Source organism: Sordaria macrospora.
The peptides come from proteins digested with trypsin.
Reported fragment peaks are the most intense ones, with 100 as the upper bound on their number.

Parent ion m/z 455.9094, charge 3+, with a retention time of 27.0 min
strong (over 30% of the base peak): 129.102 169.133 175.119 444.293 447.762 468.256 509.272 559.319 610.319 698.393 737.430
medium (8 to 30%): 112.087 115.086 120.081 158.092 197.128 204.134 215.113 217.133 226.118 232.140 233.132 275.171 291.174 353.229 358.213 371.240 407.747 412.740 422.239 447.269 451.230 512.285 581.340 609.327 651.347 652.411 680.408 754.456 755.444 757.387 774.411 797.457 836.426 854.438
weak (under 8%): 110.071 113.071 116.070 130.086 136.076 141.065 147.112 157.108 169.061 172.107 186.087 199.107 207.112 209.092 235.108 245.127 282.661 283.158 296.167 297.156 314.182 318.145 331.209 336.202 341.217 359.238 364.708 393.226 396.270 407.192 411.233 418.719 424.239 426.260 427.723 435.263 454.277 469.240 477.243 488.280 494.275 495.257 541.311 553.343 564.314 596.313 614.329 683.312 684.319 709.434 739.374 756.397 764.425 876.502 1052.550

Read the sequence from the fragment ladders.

Given a precursor m/z of 455.9094 and a charge of 3+, the neutral mass equals 1364.706 Da.

y series (read from the C-terminus; start 19.018, water plus a proton):
y1 147.112: +128.094 = K
y2 204.134: +57.022 = G
y3 275.171: +71.037 = A
y4 422.239: +147.068 = F
y5 509.272: +87.033 = S
y6 610.319: +101.047 = T
y7 757.387: +147.068 = F
y8 854.438: +97.051 = P
y10 1052.550: +198.112 = a gap, perhaps P + T
Difference between MH+ and the last y ion: 313.16 = an unresolved gap

The b ladder begins at 1.007 (a proton) and is read from the N-terminus:
b2 186.087: +185.080 = a gap, perhaps A + N, or G + Q
b3 314.182: +128.095 = K
b4 411.233: +97.051 = P
b5 512.285: +101.052 = T
b6 609.327: +97.042 = P
b7 756.397: +147.070 = F

Partial sequence: [185.080 Da]KPTPFTSFAGK.

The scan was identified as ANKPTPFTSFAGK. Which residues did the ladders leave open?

The gap of 185.080 is AN, calculated 185.080.
Peptide mass: 1364.709 Da (calculated).

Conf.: 99%
Interpreted peaks: 120.081 is F immonium; 129.102 is y(1)-H2O; 130.086 is y(1)-NH3; 147.112 is y(1); 158.092 is a(2); 169.061 is b(2)-NH3; 186.087 is b(2); 204.134 is y(2); 275.171 is y(3); 296.167 is b(3)-H2O; 297.156 is b(3)-NH3; 314.182 is b(3); 393.226 is b(4)-H2O; 407.192 is int. TSFA; 411.233 is b(4); 418.719 is y(8)-H2O 2+; 422.239 is y(4); 427.723 is y(8) 2+; 469.240 is y(9)-H2O 2+; 494.275 is b(5)-H2O; 495.257 is b(5)-NH3; 509.272 is y(5); 512.285 is b(5); 581.340 is a(6); 609.327 is b(6); 610.319 is y(6); 739.374 is b(7)-NH3; 756.397 is b(7); 757.387 is y(7); 836.426 is y(8)-H2O; 854.438 is y(8); 1052.550 is y(10)